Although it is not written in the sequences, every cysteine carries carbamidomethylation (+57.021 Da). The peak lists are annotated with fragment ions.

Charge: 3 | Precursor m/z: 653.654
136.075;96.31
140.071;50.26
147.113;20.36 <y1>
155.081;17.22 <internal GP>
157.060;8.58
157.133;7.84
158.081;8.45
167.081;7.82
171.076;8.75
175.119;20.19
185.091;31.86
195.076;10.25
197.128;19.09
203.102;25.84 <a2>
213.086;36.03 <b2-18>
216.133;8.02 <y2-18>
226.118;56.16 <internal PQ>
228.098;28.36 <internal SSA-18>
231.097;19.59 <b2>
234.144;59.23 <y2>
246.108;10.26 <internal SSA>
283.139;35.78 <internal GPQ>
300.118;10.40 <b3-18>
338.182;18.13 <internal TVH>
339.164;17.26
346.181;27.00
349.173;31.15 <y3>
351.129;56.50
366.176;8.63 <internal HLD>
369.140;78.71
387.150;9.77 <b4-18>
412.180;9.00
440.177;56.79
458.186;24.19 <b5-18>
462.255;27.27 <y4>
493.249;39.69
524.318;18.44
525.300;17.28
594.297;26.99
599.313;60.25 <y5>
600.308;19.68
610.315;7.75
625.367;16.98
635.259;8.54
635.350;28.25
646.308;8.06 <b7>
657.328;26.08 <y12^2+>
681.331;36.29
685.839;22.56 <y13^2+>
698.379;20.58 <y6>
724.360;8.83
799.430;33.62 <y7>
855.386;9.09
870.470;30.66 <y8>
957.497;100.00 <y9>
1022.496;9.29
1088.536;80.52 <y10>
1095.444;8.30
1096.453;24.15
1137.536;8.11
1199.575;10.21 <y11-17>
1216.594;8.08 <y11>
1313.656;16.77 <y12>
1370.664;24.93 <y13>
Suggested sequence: ETSSALGPQMSATVHLDSK
Confidence in the match: firm, 99%
Modified residues: none
Formula: C81H135N23O31S
Bond coverage: 14 of 18
Observed mass: 1957.940 Da
Termini: one end was not made by the enzyme

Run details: Digestion was done with trypsin. MS used: Q Exactive Plus.